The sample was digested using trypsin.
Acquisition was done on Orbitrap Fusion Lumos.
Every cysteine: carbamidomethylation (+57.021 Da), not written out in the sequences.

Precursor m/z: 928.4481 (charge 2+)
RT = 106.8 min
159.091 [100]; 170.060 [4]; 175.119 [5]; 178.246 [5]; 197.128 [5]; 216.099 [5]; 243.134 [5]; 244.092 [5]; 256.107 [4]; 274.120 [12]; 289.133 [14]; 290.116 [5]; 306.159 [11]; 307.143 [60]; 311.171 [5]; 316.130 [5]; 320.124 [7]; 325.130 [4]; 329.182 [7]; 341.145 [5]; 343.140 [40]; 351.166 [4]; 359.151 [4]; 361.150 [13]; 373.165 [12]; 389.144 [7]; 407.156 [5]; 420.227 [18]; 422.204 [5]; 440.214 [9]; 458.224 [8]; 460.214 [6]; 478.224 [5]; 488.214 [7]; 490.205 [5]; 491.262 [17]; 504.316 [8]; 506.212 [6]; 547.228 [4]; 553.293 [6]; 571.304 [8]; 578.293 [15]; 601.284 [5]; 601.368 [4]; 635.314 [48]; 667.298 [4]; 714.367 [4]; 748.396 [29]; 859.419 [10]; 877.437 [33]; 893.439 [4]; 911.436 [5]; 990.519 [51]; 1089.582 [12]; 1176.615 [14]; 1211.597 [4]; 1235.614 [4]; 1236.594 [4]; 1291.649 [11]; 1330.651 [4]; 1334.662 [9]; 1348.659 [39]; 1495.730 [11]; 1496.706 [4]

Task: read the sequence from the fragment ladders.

Converting the precursor at m/z 928.4481 (2+) to neutral mass gives 1854.882 Da.

y ions read from the C-terminal end; the starting point is water plus a proton (19.018):
y2 307.143: +288.125 = a mass that would fit C(+57.02) + K
y3 420.227: +113.084 = L/I
y4 491.262: +71.035 = A
y5 578.293: +87.031 = S
y6 635.314: +57.021 = G
y7 748.396: +113.082 = L/I
y8 877.437: +129.041 = E
y9 990.519: +113.082 = L/I
y10 1089.582: +99.063 = V
y11 1176.615: +87.033 = S
y12 1291.649: +115.034 = D
y13 1348.659: +57.010 = G
y14 1495.730: +147.071 = F
Last y -> MH+ (whole peptide): 360.16 = an unassigned stretch

Combined: <360.16>FGDSVLELGSAL<288.125>. These steps give only the mass of each gap. L is written for L/I.

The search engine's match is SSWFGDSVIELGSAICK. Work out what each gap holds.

- SSW: calculated 360.143, observed 360.16
- C[+57.0215]K: calculated 288.126, observed 288.125
Total: 1854.882 Da calculated, 1854.882 Da from the precursor.

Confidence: confident, 99%
Ion assignments:
m/z 307.143: y2+
m/z 420.227: y3+
m/z 491.262: y4+
m/z 578.293: y5+
m/z 635.314: y6+
m/z 748.396: y7+
m/z 877.437: y8+
m/z 990.519: y9+
m/z 1089.582: y10+
m/z 1176.615: y11+
m/z 1291.649: y12+
m/z 1348.659: y13+
m/z 1495.730: y14+
m/z 361.150: b3+
m/z 289.133: y2-H2O+
m/z 290.116: y2-NH3+
m/z 859.419: y8-H2O+
m/z 1330.651: y13-H2O+
m/z 343.140: b3-H2O+
m/z 490.205: b4-H2O+
m/z 547.228: b5-H2O+
m/z 243.134: internal-IE
m/z 274.120: internal-IC
m/z 320.124: internal-FGD
m/z 329.182: internal-LGSA
m/z 359.151: internal-GDSV
m/z 407.156: internal-FGDS
m/z 159.091: imm(W)